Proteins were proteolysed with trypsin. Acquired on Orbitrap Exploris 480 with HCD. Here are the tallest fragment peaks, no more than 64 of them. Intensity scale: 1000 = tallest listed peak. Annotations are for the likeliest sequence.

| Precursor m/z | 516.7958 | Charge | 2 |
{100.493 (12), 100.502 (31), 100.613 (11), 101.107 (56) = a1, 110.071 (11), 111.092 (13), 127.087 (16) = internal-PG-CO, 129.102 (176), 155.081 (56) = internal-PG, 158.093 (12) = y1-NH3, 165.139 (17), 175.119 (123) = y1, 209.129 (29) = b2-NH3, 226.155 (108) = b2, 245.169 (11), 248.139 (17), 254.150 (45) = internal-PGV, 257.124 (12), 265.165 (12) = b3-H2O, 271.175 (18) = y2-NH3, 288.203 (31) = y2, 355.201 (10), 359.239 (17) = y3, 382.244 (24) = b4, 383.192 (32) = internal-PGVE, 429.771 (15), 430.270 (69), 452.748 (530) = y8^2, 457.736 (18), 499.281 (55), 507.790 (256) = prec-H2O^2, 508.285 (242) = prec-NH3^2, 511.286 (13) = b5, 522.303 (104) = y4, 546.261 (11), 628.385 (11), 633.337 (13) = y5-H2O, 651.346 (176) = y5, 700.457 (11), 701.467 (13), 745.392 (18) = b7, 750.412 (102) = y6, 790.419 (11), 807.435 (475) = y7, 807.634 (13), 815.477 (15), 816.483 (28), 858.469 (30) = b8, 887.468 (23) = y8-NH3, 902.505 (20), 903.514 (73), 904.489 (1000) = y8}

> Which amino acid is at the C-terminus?
Residue: arginine (R).

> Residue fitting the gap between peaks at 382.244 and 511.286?
Observed 129.042, residue mass 129.043, matched to glutamate (E).

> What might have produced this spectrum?
KPGVEYALR
ID confidence: secure

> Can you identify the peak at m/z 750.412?
The ion at m/z 750.412 is y6, corresponding to the last 6 residues (VEYALR), charge 1+.

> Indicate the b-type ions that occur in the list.
b2, b4, b5, b7 and b8.